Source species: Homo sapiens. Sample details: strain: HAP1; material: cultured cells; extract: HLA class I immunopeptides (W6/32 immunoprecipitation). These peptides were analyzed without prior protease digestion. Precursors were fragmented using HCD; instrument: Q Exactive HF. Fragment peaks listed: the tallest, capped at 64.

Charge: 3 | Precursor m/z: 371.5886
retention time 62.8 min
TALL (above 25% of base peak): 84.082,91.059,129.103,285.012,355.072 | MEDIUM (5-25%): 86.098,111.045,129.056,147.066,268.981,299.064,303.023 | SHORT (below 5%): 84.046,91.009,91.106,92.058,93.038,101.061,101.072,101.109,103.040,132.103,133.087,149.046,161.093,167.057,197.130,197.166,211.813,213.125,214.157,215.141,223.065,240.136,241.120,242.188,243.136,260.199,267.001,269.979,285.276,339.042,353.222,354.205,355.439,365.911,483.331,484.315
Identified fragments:
84.082,Imm-K-NH3
86.098,Imm-L/I
132.103,y1
260.199,y2
354.205,b3-NH3
241.120,b2-NH3
484.315,b4
242.188,y2-H2O
365.911,precursor-NH3+++
353.222,b3-H2O
240.136,b2-H2O
84.046,Imm-E-H2O
101.072,Imm-Q
483.331,y4-H2O
101.109,a1
Sequences that fit:
* KELLKQIKL [90%]
Theoretical neutral mass: 1111.7329 Da
Mass error: +9.9 ppm
Cleavages seen: 3 of 8
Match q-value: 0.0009
From protein: Eukaryotic translation initiation factor 4 gamma 2 (EIF4G2, P78344)
Residues: 735-743